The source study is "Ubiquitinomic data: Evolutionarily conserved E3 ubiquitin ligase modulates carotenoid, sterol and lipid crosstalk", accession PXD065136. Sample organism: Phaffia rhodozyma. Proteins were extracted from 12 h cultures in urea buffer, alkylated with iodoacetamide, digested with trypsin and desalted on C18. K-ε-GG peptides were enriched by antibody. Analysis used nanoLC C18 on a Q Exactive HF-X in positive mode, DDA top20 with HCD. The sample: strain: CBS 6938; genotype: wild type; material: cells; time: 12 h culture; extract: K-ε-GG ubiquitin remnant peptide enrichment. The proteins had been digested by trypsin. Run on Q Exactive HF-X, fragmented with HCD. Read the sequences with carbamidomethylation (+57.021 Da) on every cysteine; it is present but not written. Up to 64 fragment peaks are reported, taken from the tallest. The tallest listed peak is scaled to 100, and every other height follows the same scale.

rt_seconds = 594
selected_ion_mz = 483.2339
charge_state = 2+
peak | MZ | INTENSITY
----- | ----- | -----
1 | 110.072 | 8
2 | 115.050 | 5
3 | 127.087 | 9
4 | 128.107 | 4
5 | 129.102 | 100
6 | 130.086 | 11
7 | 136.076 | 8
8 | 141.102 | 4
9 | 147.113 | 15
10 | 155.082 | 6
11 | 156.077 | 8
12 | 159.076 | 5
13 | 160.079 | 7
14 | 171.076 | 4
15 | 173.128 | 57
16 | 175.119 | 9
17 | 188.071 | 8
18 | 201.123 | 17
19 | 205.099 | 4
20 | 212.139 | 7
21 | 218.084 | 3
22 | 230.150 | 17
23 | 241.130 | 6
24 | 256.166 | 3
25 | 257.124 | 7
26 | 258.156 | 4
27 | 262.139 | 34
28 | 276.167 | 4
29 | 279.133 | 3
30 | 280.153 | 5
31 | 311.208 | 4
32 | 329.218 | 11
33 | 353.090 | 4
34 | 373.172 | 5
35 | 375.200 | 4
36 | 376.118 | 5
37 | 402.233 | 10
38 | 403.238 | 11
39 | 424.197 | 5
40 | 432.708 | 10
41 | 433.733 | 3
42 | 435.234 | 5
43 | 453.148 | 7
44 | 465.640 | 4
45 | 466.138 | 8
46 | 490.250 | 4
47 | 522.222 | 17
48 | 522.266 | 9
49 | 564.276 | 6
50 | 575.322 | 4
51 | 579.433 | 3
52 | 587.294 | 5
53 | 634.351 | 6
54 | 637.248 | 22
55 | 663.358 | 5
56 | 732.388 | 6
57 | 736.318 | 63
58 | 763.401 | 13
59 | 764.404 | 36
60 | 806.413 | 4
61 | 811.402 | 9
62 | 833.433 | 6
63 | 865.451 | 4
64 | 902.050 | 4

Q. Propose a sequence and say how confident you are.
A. TKVDMEDK (firm, 99%)

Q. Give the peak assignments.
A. 129.102 = y1-H2O+, 736.318 = y6+, 262.139 = y2+, 637.248 = y5+, 522.222 = y4+, 230.150 = b2+, 147.113 = y1+, 329.218 = b3+, 130.086 = y1-NH3+, 432.708 = y7++, 212.139 = b2-H2O+, 424.197 = y7-NH3++, 373.172 = y3-H2O+, 376.118 = internal DME, 311.208 = b3-H2O+

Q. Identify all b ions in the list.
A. b2 and b3.

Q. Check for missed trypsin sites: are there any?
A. Missed sites: 1, after K2.